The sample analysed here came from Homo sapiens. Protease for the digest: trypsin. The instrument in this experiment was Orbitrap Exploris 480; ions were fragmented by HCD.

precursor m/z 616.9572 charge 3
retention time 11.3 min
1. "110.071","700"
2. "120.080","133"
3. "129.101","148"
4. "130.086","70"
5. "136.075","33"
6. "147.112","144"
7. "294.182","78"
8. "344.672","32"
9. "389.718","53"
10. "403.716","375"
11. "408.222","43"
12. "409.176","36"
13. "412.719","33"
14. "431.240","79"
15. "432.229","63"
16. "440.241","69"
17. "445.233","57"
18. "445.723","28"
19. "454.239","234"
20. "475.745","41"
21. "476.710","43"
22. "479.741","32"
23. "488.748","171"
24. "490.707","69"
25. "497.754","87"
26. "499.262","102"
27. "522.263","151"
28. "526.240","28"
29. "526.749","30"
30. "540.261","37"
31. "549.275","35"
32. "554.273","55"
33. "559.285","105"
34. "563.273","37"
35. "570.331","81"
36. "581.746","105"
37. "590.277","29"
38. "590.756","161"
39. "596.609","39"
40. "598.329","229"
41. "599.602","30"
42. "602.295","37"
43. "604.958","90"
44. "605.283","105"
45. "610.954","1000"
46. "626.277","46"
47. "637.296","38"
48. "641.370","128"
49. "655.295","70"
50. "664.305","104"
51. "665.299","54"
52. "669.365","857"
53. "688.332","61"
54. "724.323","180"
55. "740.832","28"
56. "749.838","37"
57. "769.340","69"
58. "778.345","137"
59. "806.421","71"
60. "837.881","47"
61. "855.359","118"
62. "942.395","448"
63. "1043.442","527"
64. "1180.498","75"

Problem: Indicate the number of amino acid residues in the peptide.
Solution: 18 amino acid residues.

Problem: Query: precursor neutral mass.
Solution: Mass (neutral) 1847.850 Da, computed as (m/z − 1.00728) × 3.

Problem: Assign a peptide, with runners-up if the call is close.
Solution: RAPSSVAHTSMSDNGGFK
Match confidence: 0.99
Could also be: nothing close

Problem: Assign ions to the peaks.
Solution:
610.954,precursor-H2O^3+
669.365,b_7
110.071,Imm-H
1043.442,y_10
942.395,y_9
403.716,b_8^2+
454.239,b_9^2+
598.329,b_6
724.323,y_7
488.748,b_10-H2O^2+
590.756,y_11^2+
522.263,y_5
129.101,y_1-H2O
147.112,y_1
778.345,b_16^2+
120.080,Imm-F
641.370,a_7
855.359,y_8
581.746,y_11-H2O^2+
664.305,b_13^2+
499.262,b_5
497.754,b_10^2+
570.331,a_6
294.182,y_2
1180.498,y_11
806.421,b_8
655.295,b_13-H2O^2+
130.086,y_1-NH3
769.340,b_16-H2O^2+
445.233,b_9-H2O^2+
554.273,b_11-H2O^2+
837.881,y_17-H2O^2+
626.277,y_12^2+
408.222,y_4
637.296,y_6
749.838,b_15^2+
563.273,b_11^2+
445.723,b_9-NH3^2+
740.832,b_15-H2O^2+